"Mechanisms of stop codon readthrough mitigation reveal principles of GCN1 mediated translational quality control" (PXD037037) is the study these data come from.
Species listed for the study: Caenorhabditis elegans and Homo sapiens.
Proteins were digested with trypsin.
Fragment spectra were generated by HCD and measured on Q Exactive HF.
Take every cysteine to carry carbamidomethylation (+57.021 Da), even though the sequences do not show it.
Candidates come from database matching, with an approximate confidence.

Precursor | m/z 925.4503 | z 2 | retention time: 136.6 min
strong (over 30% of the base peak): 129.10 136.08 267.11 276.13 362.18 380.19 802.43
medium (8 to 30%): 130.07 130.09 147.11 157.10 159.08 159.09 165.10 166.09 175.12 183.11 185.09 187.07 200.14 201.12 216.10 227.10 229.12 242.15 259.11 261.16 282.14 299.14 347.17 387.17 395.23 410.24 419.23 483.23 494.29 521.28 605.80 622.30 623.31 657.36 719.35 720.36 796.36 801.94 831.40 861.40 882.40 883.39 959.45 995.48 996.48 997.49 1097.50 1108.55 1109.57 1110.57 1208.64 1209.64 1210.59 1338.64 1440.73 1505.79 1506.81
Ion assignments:
| m/z | ion |
|---|---|
| 166.09 | y1 |
| 267.11 | b2 |
| 380.19 | b3 |
| 719.35 | b7 |
| 882.40 | b8 |
| 1097.50 | b10 |
| 1210.59 | b11 |
| 605.80 | b11^2+ |
| 1338.64 | b12 |
| 347.17 | y3-H2O |
| 362.18 | b3-H2O |
| 483.23 | b9-H2O^2+ |
| 136.08 | imm(Y) |
Candidate: HEIPGGQYTNLQFQAF
ID confidence: very high, 99%
PTMs: none | Molecular formula: C85H120N22O25 | Theoretical neutral mass: 1848.8795 Da | Precursor error: +3.5 ppm | Backbone bonds with an ion: 8 of 15 | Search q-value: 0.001 | Precursor neutral mass: 1848.886 Da | Order taken from the database: H1-E2, P4-Q7, T9-N10, F13-A15